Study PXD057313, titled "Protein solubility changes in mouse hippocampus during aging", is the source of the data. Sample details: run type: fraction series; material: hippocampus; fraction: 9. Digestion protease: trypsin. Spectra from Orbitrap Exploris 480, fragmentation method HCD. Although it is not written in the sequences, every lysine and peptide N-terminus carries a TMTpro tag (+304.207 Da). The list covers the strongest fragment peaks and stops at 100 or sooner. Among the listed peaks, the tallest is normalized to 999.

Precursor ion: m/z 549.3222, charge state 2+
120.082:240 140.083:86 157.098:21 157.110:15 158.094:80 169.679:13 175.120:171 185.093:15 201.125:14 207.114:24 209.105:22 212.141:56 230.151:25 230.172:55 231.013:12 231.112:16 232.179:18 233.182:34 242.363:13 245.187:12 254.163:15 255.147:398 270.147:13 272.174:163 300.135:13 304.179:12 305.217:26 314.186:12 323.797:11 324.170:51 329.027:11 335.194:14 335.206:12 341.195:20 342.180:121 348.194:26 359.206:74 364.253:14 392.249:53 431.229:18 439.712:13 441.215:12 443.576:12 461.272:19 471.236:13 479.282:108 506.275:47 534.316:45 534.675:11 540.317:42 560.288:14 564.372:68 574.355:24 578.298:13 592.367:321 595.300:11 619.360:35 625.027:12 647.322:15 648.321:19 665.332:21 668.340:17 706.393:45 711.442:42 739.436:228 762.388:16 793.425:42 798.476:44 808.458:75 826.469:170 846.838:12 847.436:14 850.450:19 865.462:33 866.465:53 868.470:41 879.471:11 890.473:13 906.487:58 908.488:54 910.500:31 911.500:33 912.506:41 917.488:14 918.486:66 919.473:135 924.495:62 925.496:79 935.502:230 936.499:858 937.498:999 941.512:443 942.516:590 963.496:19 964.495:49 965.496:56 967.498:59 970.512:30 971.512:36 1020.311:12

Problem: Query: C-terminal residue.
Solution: Arginine, R.

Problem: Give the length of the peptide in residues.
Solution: Peptide length = 7 residues.

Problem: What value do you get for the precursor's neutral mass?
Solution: From (m/z − 1.00728) × 2 we get 1096.630 Da.

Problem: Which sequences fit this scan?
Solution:
#1 SSLFSPR 99%

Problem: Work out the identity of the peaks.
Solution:
120.082: imm F
157.110: y1-H2O
158.094: y1-NH3
175.120: y1
254.163: y2-H2O
255.147: y2-NH3
272.174: y2
305.217: whole tag
341.195: y3-H2O
342.180: y3-NH3
348.194: SLF internal
359.206: y3
364.253: a1
392.249: b1
461.272: b2-H2O
479.282: b2
506.275: y4
540.317: precursor-H2O++
564.372: a3
574.355: b3-H2O
592.367: b3
619.360: y5
706.393: y6
711.442: a4
739.436: b4
798.476: a5
808.458: b5-H2O
826.469: b5

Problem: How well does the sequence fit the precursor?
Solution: Theoretical m/z = 549.3174, thus error = +8.8 ppm.

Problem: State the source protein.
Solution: [F-actin]-monooxygenase MICAL3 (Mical3, Q8CJ19), residues 1691 to 1697.

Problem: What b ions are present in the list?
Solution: b1, b2, b3, b4 and b5.

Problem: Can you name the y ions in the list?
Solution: y1, y2, y3, y4, y5 and y6.